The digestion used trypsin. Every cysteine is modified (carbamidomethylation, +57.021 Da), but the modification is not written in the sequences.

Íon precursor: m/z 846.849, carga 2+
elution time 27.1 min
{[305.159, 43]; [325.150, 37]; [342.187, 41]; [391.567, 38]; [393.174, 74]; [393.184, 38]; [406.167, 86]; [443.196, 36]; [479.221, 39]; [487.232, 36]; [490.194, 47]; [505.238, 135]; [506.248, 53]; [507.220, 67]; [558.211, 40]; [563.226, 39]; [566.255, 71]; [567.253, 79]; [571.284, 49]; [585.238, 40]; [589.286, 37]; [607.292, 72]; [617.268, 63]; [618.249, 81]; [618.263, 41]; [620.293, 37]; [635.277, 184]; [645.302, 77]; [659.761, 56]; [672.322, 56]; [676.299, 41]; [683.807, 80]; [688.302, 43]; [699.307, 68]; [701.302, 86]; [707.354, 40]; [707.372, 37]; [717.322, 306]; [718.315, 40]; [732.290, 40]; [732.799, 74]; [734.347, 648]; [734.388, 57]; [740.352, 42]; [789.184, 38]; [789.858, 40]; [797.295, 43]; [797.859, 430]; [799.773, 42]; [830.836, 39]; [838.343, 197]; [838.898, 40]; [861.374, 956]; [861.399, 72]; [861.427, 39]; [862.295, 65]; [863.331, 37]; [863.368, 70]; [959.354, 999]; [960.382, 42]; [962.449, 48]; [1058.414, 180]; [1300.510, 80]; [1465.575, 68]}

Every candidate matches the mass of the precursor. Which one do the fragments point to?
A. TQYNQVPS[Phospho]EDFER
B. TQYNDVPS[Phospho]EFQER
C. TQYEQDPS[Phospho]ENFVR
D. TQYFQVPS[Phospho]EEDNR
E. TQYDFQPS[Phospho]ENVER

A, TQYNQVPS[Phospho]EDFER.

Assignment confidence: 99%
Fragment annotation:
m/z 393.174: b3
m/z 479.221: a4
m/z 490.194: b4-17
m/z 505.238: internal YNQV
m/z 507.220: b4
m/z 566.255: y4
m/z 585.238: y9-17(2+)
m/z 617.268: b5-18
m/z 618.249: b5-17
m/z 635.277: b5
m/z 717.322: b6-17
m/z 732.290: y11(2+)
m/z 734.347: b6
m/z 797.859: parent-98(2+)
m/z 838.343: parent-17(2+)
m/z 861.374: y7-98
m/z 862.295: y6
m/z 959.354: y7
m/z 1058.414: y8
m/z 1300.510: y10